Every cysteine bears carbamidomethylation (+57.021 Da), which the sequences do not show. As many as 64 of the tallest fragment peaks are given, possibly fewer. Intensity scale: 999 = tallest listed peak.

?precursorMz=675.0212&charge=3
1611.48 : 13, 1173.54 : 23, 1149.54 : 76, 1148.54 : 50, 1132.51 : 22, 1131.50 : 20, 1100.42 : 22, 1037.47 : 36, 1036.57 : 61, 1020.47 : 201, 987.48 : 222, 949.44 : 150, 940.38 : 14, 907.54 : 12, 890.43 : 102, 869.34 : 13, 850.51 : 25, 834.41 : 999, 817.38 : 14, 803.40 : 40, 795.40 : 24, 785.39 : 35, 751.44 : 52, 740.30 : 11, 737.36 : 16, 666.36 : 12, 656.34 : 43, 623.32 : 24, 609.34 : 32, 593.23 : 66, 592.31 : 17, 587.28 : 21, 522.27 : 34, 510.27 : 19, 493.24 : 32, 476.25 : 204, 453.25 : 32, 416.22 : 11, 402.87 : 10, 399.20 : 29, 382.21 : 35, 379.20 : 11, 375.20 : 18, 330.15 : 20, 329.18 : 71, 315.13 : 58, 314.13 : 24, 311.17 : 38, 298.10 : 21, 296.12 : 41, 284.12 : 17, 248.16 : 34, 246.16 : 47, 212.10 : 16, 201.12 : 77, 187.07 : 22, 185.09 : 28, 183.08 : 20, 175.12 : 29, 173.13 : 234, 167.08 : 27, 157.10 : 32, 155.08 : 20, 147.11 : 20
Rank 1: IKPVNAAGVGEPSEPTPMTK
How sure: 99%
Mods: none
Formula: C88H147N23O29S
Calculated monoisotopic mass: 2022.0456 Da
Precursor error: -1.9 ppm
Intensity explained: 32%
Order not fixed by the main ion series: I1-G8, E14-T16
Labelled peaks: 147.11 [y1], 157.10 [internal GV], 167.08 [internal PS-H2O], 185.09 [internal PS], 187.07 [internal GE], 248.16 [y2], 284.12 [internal GEP], 296.12 [internal EPS-H2O], 311.17 [internal PVN], 314.13 [internal EPS], 330.15 [internal TPM], 379.20 [y3], 382.21 [internal PVNA], 453.25 [internal PVNAA], 476.25 [y4], 510.27 [internal PVNAAG], 656.34 [y6-H2O], 666.36 [b14-H2O^2+], 751.44 [b8], 785.39 [y7-H2O], 803.40 [y7], 850.51 [b9], 890.43 [y8], 907.54 [b10], 987.48 [y9], 1036.57 [b11], 1173.54 [y11]

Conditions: Sampled organism(s): Schistosoma mansoni. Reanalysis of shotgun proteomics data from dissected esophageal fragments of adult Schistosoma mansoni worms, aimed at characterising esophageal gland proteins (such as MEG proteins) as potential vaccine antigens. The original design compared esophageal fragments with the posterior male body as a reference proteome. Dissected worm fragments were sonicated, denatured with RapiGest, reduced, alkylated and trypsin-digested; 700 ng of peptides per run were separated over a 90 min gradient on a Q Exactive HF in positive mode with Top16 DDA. Experimental condition: material: esophageal fragment of adult worm; time: adult, 45 days after mouse infection. The digestion used trypsin. Run on Q Exactive HF.